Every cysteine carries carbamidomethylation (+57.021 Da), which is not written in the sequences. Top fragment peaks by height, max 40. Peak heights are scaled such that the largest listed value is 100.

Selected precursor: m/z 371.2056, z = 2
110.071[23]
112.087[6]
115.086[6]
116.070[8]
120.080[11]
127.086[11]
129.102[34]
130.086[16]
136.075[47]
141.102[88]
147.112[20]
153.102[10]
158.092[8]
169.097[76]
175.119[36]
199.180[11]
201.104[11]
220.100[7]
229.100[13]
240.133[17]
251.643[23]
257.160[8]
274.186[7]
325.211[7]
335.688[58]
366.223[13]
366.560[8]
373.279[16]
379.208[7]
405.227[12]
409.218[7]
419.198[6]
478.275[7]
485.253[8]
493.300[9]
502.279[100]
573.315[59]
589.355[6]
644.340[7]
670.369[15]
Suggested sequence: APAPMVR - 99%
Modified residues: none
Elemental formula: C32H56N10O8S
Calculated mass: 740.4003 Da
Mass error: -5.0 ppm
Bonds covered: 6 of 6
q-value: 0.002
Protein: INO80 complex subunit B (INO80B, Q9C086)
Location: 268-274
Protein's organism: Homo sapiens
Observed mass: 740.397 Da
Order not fixed by the main ion series: none
Marked peaks:
110.071[23] = n/a
112.087[6] = Imm-R-NH3
115.086[6] = n/a
116.070[8] = n/a
120.080[11] = n/a
127.086[11] = n/a
129.102[34] = n/a
130.086[16] = n/a
136.075[47] = n/a
141.102[88] = a2
147.112[20] = n/a
153.102[10] = n/a
158.092[8] = y1-NH3
169.097[76] = b2
175.119[36] = y1
199.180[11] = n/a
201.104[11] = int(PM-CO)
220.100[7] = n/a
229.100[13] = int(PM)
240.133[17] = b3
251.643[23] = y4++
257.160[8] = y2-NH3
274.186[7] = y2
325.211[7] = n/a
335.688[58] = y6++
366.223[13] = n/a
366.560[8] = n/a
373.279[16] = n/a
379.208[7] = n/a
405.227[12] = y3
409.218[7] = n/a
419.198[6] = n/a
478.275[7] = n/a
485.253[8] = y4-NH3
493.300[9] = n/a
502.279[100] = y4
573.315[59] = y5
589.355[6] = n/a
644.340[7] = n/a
670.369[15] = y6

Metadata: Sample: Homo sapiens. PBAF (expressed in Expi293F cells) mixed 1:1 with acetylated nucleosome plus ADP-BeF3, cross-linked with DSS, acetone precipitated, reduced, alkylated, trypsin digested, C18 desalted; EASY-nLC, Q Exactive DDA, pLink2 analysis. Cleaved with trypsin. Acquisition: HCD on Q Exactive.